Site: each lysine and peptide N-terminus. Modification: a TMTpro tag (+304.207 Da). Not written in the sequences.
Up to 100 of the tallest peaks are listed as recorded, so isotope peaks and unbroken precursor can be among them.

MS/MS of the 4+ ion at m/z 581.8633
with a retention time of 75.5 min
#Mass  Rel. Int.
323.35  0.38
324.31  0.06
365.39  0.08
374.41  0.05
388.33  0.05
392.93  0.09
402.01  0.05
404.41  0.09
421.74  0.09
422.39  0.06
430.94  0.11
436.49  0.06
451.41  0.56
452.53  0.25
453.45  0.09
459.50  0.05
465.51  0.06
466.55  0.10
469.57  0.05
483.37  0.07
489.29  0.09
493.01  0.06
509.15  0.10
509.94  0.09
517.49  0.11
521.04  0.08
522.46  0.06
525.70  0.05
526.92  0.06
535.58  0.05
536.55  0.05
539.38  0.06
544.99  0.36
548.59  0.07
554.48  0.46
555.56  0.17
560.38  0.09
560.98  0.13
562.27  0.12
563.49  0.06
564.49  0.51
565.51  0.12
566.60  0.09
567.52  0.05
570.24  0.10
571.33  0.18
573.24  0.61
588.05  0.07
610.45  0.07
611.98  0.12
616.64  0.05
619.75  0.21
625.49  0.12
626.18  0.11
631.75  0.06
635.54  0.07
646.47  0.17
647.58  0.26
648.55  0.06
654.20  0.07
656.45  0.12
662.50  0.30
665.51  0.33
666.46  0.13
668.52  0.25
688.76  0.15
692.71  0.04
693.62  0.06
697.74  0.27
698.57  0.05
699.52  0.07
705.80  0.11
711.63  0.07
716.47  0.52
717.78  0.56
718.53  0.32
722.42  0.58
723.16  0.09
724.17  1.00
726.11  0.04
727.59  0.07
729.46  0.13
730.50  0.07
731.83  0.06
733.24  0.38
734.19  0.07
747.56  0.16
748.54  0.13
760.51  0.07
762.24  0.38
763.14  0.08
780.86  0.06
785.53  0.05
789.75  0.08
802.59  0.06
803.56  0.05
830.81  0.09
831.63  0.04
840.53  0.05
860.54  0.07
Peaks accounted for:
404.41: b1
451.41: y1
466.55: b5^2
489.29: a2
517.49: b2
646.47: y3-NH3
656.45: b3-NH3
697.74: y9^2
717.78: b9^2
762.24: y10^2
802.59: b4
What it could be:
1) VLREERAYILNLVK 0.85
2) none of these 0.15
PTMs: only the fixed ones; Chemical formula: C94[13C]14H184N24[15N]4O27; Precursor error: +0.2 ppm; Matched intensity: 17%; From protein: T-complex protein 1 subunit delta (CCT4, P50991); Neutral mass: 2323.424 Da; Residues the ladder does not order: R3-E4, R6-I9, L10-V13

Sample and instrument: The sample under study is from Homo sapiens. Sample conditions: strain: HEK293T; material: cultured cells; extract: AHA-labelled newly synthesized proteins, streptavidin enrichment. Proteins were subjected to digestion with trypsin. These are CID spectra acquired on Orbitrap Fusion Lumos. Expect fragment mass errors of up to 0.5 m/z.